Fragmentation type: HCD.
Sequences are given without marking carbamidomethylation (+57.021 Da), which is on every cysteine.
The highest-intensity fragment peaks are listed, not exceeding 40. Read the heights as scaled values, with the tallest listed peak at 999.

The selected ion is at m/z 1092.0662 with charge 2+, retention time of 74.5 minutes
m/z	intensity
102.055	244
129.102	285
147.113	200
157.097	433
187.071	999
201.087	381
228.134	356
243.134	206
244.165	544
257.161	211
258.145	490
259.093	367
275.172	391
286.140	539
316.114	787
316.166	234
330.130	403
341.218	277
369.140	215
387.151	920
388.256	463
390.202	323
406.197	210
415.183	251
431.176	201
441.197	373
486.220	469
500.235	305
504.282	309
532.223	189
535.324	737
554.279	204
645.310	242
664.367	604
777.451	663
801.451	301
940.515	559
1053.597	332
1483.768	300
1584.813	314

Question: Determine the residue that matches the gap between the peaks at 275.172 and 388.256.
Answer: Subtraction gives 113.084, which matches the residue mass of leucine or isoleucine (L/I) (113.084).

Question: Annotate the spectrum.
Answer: 147.11 is y1, 275.17 is y2, 388.26 is y3, 535.32 is y4, 664.37 is y5, 777.45 is y6, 940.52 is y7, 1053.60 is y8, 1483.77 is y12, 1584.81 is y13, 157.10 is b2, 286.14 is b3, 415.18 is b4, 486.22 is b5, 257.16 is y2-H2O, 129.10 is a2, 258.15 is a3, 187.07 is internal GE, 201.09 is internal EA, 243.13 is internal LE, 259.09 is internal EE, 316.11 is internal GEE, 330.13 is internal EEA, 387.15 is internal GEEA, 390.20 is internal LEF, 406.20 is internal YLE, 431.18 is internal SDDL, 102.06 is imm. E

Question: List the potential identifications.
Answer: VGEEALTSDDLLYLEFLQK, probability 99%